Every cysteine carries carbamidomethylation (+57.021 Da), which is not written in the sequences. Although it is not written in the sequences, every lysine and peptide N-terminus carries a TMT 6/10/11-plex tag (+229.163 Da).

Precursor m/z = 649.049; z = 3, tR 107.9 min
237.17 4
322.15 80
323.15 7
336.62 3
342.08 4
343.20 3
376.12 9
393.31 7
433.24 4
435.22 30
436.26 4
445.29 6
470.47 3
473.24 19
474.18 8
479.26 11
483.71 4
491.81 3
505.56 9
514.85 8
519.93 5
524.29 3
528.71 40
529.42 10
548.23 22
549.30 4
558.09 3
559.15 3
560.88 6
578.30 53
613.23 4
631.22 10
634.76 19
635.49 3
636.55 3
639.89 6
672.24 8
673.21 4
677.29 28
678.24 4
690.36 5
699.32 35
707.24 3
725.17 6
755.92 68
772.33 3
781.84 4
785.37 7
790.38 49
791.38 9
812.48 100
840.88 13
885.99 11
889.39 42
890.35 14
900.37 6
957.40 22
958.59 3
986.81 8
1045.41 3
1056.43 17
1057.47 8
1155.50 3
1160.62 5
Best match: LSQNLDGVVIELLFR
ID confidence: high, 99%
Elemental formula: C86[13C]4H150N21[15N]O25
Theoretical neutral mass: 1944.1247 Da
Protein match: Protein EFR3 homolog B (EFR3B, Q9Y2G0)
Measured neutral mass: 1944.125 Da
Stretches of unproven order: L1-Q3
Ion assignments: [(322.15, "y2"), (435.22, "y3"), (445.29, "y7++"), (479.26, "b7++"), (528.71, "b8++"), (548.23, "y4"), (549.30, "y4 iso1"), (558.09, "b3"), (578.30, "b9++"), (634.76, "b10++"), (672.24, "b4"), (673.21, "b4 iso1"), (677.29, "y5"), (678.24, "y5 iso1"), (690.36, "b11-H2O++"), (699.32, "b11++"), (755.92, "b12++"), (772.33, "y6-H2O"), (785.37, "b5"), (790.38, "y6"), (791.38, "y6 iso1"), (812.48, "b13++"), (885.99, "b14++"), (889.39, "y7"), (890.35, "y7 iso1"), (900.37, "b6"), (957.40, "b7"), (958.59, "b7 iso1"), (1056.43, "b8"), (1057.47, "b8 iso1"), (1155.50, "b9"), (1160.62, "y10")]

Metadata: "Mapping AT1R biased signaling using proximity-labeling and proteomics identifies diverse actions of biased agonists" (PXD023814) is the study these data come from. Material from Homo sapiens was analysed. Sample details: material: cells (streptavidin-enriched proximity-labeled proteins); genotype: doxycycline-inducible AT1R-APEX overexpression; extract: biotin-streptavidin enrichment; method: TMT multiplexed labeling, Orbitrap. Protein digestion was performed with trypsin. Fragmentation = CID. Expect fragment mass errors of up to 0.5 m/z.